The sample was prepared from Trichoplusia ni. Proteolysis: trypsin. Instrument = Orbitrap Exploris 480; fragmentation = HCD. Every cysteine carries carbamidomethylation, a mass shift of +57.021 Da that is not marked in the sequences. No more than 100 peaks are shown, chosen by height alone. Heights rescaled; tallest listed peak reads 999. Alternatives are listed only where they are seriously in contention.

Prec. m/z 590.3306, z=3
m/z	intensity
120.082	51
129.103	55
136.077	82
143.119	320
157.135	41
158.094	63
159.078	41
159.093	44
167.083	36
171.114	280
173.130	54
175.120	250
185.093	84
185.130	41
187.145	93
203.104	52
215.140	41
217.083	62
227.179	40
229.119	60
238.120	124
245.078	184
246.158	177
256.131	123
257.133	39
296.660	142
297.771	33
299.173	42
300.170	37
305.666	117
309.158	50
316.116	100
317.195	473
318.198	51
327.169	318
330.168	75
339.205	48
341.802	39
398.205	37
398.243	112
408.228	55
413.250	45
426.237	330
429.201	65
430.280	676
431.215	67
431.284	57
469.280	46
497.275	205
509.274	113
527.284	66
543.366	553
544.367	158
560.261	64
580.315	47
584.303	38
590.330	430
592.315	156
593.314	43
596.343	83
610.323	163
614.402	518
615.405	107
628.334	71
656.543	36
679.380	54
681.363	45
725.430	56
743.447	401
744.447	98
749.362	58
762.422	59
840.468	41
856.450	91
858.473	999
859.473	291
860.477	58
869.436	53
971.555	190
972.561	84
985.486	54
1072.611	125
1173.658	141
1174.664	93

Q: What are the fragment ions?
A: [(175.120, "y1 +R"), (246.158, "y2 +A"), (317.195, "y3 +A"), (430.280, "y4 +I"), (543.366, "y5 +L"), (614.402, "y6 +A"), (743.447, "y7 +E"), (858.473, "y8 +D"), (971.555, "y9 +I"), (1072.611, "y10 +T"), (1173.658, "y11 +T"), (171.114, "b2 +VA"), (426.237, "b5 +PSA"), (497.275, "b6 +A"), (596.343, "b7 +V"), (158.094, "y1-NH3"), (300.170, "y3-NH3"), (413.250, "y4-NH3"), (725.430, "y7-H2O"), (840.468, "y8-H2O"), (408.228, "b5-H2O"), (679.380, "b8-H2O"), (143.119, "a2"), (398.243, "a5"), (469.280, "a6"), (157.135, "int. AL-CO"), (159.078, "int. SA"), (167.083, "int. PS-H2O"), (185.093, "int. PS"), (185.130, "int. AL"), (187.145, "int. TI-CO"), (203.104, "int. TT"), (215.140, "int. TI"), (217.083, "int. DE-CO"), (227.179, "int. LI"), (229.119, "int. ID"), (238.120, "int. APS-H2O"), (245.078, "int. DE"), (256.131, "int. APS"), (316.116, "int. DEA"), (327.169, "int. APSA"), (330.168, "int. TID"), (429.201, "int. IDEA"), (431.215, "int. TTID"), (527.284, "int. PSAAVT"), (257.133, "int. APS 13C"), (318.198, "y3 13C"), (431.284, "y4 13C"), (544.367, "y5 13C"), (615.405, "y6 13C"), (744.447, "y7 13C"), (859.473, "y8 13C"), (860.477, "y8 13C2"), (972.561, "y9 13C"), (1174.664, "y11 13C")]

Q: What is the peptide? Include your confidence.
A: VAPSAAVTTIDEALIAAR [99%]

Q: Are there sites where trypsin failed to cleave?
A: The peptide contains none.

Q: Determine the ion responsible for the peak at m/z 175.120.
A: m/z 175.120: y1, the last residue (R), charge 1+.

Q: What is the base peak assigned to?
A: At m/z 858.473 the ion is y8, which denotes the last 8 residues (DEALIAAR), charge 1+.

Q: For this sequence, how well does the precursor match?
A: That is an error of -1.7 ppm, since the calculated m/z is 590.3316.